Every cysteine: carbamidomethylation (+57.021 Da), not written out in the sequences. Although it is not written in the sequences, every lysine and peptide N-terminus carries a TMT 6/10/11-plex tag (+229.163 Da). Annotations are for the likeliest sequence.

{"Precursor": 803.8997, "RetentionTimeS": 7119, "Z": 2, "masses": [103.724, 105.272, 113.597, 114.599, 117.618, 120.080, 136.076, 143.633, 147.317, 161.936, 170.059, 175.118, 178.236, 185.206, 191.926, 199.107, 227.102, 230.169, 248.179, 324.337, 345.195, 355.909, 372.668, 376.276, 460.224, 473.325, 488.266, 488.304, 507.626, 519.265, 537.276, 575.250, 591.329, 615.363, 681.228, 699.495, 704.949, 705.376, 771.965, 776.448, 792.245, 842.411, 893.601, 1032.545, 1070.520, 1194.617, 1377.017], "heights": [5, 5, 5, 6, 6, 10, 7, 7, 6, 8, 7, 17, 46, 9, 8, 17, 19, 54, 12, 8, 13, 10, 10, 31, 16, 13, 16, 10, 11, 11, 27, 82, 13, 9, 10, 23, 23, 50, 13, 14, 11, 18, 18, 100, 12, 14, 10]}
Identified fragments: 1032.545 -> y9; 575.250 -> b3; 230.169 -> intact tag; 537.276 -> y4; 842.411 -> b6; 175.118 -> y1; 460.224 -> b2; 345.195 -> b1; 1070.520 -> b8; 519.265 -> y4-H2O; 120.080 -> imm. F
Leading candidate: DDDPGILDQFSR 99%
Modified residues: only the fixed ones
Formula: C66[13C]4H108N17[15N]O25
Cleavages seen: 6 of 11
Protein: A-kinase anchor protein 2 C-terminal domain-containing protein (PALM2AKAP2, A0ABI7WIE6)
Neutral mass: 1605.785 Da
Stretches of unproven order: P4-I6, L7-D8, Q9-S11

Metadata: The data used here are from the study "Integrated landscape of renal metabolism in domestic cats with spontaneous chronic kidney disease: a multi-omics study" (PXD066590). The sample derives from Felis catus. enzyme=trypsin. The experiment used Orbitrap Fusion Lumos as its mass spectrometer.